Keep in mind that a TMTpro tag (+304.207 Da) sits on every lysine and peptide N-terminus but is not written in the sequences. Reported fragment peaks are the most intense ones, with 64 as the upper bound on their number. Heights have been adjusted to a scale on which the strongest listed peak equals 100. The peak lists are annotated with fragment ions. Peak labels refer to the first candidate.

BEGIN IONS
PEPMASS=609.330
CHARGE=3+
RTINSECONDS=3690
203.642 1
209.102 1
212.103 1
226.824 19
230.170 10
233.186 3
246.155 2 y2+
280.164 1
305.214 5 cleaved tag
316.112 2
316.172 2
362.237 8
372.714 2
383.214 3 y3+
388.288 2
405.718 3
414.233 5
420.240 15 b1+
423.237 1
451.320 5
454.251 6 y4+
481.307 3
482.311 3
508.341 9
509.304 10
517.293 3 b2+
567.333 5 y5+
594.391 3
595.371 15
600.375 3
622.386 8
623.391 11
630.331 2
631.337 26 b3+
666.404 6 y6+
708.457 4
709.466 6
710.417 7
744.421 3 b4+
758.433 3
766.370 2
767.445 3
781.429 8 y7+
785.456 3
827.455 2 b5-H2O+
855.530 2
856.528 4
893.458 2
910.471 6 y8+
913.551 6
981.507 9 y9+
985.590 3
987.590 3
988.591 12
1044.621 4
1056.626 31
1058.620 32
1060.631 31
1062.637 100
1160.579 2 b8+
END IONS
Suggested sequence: DPNLTAEDVIAHAR (99%)
PTMs: only the fixed ones
Chemical formula: C72[13C]7H129N21[15N]2O26
Calculated monoisotopic mass: 1824.9655 Da
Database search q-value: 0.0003
Protein: Long-chain-fatty-acid--CoA ligase (fadD, Q6MM42)
Residues: 505-518
Taxon: Bdellovibrio bacteriovorus
Observed mass: 1824.968 Da
Residues the ladder does not order: A13-R14

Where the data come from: The material is from Bdellovibrio bacteriovorus HD100. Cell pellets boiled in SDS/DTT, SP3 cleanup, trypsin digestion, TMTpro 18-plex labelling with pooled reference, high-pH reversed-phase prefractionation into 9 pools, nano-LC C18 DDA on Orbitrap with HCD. Sample details: strain: HD100 and K-12 MG1655; material: cell pellet; genotype: wild type; medium: Ca/HEPES buffer. Proteolysis was carried out with trypsin. Spectra from Orbitrap Fusion Lumos.